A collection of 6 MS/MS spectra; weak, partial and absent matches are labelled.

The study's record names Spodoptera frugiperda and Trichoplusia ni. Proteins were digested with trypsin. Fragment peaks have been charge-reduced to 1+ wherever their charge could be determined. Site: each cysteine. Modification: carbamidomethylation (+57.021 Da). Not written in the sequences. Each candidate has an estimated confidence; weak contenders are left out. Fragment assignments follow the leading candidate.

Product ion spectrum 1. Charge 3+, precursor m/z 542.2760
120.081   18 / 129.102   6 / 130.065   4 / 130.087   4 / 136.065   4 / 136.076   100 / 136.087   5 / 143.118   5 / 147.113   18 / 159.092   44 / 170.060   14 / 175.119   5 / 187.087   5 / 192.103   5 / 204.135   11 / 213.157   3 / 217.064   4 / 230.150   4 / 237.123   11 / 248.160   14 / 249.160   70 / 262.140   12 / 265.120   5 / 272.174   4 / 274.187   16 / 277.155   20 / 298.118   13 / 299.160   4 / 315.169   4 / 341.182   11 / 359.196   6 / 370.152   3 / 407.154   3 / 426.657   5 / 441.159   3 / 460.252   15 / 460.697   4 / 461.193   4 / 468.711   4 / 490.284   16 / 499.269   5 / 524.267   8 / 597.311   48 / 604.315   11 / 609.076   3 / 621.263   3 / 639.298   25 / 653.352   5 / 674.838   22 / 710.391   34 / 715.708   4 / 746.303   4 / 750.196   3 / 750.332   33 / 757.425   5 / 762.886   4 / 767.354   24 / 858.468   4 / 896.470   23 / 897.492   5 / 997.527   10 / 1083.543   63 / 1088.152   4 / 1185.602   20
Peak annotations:
y1 +R	175.119
y2 +V	274.187
y4 +GE	460.252
y5 +H	597.311
y5++	299.160
y6 +L	710.391
y7 +W	896.470
y8 +T	997.527
y8++	499.269
y10 +TS	1185.602
y11++ +Y	674.838
b2 +YL	277.155
a2	249.160
int YT-CO	237.123
int YT	265.120
imm. Y	136.076
imm. W	159.092
Candidate: YLYTSTWLHGEVR [99%]
Neutral mass: 1623.806 Da
Residues the ladder does not order: Y1-L2, T4-S5, G10-E11

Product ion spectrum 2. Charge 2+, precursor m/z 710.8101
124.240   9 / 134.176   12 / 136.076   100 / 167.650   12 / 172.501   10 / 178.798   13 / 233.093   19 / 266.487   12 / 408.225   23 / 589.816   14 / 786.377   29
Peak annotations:
y4	408.225
y7 +SYQ	786.377
imm. Y	136.076
Candidate: YNDNQSYQGGFK [60%]
Neutral mass: 1419.606 Da

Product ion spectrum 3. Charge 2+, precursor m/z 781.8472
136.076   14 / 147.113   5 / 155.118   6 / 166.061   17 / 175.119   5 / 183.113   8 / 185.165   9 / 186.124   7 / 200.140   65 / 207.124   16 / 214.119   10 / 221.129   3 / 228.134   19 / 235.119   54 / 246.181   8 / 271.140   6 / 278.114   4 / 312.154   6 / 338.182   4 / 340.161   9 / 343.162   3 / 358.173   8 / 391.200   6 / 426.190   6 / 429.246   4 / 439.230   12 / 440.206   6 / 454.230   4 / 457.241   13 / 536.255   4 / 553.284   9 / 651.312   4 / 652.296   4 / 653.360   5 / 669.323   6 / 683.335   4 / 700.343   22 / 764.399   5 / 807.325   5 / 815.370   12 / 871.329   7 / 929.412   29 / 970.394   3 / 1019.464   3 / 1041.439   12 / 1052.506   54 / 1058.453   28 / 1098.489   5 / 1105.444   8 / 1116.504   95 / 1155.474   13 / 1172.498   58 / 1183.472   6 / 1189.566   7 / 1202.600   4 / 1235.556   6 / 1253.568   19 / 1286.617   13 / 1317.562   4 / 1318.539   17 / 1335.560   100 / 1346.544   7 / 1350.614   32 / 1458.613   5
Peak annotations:
y1 +R	175.119
y2 +Y	338.182
y3 +T	439.230
y5 +FN	700.343
y6 +D	815.370
y7 +N	929.412
y8 +E	1058.453
y9 +N	1172.498
y10 +Y	1335.560
b2 +NI	228.134
b3 +Y	391.200
y9-NH3	1155.474
y10-NH3	1318.539
a2	200.140
int YN	278.114
imm. Y	136.076
Candidate: NIYNENDFNTYR [99%]
Neutral mass: 1561.680 Da
Residues the ladder does not order: N1-I2, F8-N9

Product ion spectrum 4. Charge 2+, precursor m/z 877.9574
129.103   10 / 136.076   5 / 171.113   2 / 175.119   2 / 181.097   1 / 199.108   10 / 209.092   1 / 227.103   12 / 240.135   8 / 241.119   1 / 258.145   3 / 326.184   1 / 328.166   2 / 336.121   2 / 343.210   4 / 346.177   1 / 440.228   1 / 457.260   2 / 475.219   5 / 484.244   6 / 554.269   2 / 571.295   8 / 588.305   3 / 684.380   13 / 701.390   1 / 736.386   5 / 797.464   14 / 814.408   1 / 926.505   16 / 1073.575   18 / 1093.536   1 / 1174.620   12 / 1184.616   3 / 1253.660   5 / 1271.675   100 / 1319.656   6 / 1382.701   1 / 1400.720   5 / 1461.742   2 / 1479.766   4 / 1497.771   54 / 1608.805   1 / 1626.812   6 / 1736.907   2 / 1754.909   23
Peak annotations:
y1 +R	175.119
y3 +PA	343.210
y5 +NN	571.295
y6 +L	684.380
y7 +I	797.464
y8 +E	926.505
y9 +F	1073.575
y10 +T	1174.620
y11 +P	1271.675
y12 +E	1400.720
y13 +P	1497.771
y14 +E	1626.812
b2 +KE	258.145
b4 +PE	484.244
b10	1184.616
y3-NH3	326.184
y4-NH3	440.228
y5-NH3	554.269
y11-H2O	1253.660
y12-H2O	1382.701
y13-H2O	1479.766
y14-H2O	1608.805
b2-H2O	240.135
b2-NH3	241.119
precursor	1754.909
int PT-CO	171.113
int PT-H2O	181.097
int PT	199.108
int EP-H2O	209.092
int EP	227.103
int PTF-H2O	328.166
int PTF	346.177
int EPTF	475.219
int PTFEI	588.305
int PTFEIL	701.390
Candidate: KEPEPTFEILNNPAR [99%]
Neutral mass: 1753.900 Da
Residues the ladder does not order: P13-A14

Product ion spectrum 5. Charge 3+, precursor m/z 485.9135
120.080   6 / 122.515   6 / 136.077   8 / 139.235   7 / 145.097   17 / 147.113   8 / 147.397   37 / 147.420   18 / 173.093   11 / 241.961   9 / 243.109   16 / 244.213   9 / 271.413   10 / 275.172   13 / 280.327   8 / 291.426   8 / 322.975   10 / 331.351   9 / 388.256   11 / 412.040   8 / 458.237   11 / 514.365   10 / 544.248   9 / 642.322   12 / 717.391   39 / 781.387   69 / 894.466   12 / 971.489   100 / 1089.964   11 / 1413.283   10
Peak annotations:
y1 +K	147.113
y7	781.387
y8 +I	894.466
y12++	642.322
b2 +AT	173.093
y7-CH4SO	717.391
b6-H2O	544.248
a2	145.097
int GGQ	243.109
imm. F	120.080
Candidate: ATGGQFIGSQSM[Oxidation]KK [90%]
Neutral mass: 1454.719 Da
Residues the ladder does not order: A1-T2, G3-F6, G8-K13

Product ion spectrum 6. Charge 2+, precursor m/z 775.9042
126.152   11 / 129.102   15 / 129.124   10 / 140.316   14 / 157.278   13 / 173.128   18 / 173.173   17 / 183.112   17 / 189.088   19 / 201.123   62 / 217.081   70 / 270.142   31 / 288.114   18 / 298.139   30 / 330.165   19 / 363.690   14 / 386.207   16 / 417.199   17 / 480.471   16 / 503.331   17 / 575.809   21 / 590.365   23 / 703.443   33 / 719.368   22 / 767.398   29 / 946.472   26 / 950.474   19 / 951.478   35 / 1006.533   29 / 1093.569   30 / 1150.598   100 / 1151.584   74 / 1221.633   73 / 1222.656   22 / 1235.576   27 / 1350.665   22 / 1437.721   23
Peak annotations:
y4	503.331
y5 +S	590.365
y6 +L	703.443
y9 +STD	1006.533
y10 +S	1093.569
y11 +G	1150.598
y11++	575.809
y12 +A	1221.633
y13 +E	1350.665
y14 +S	1437.721
y14++	719.368
b2 +IS	201.123
b3 +E	330.165
y1-H2O	129.102
b2-H2O	183.112
a2	173.128
precursor-NH3++	767.398
int ST	189.088
int SE	217.081
int STDL	417.199
Candidate: ISEAGSSTDLSSLRK [99%]
Neutral mass: 1549.794 Da
Residues the ladder does not order: S7-D9, S12-K15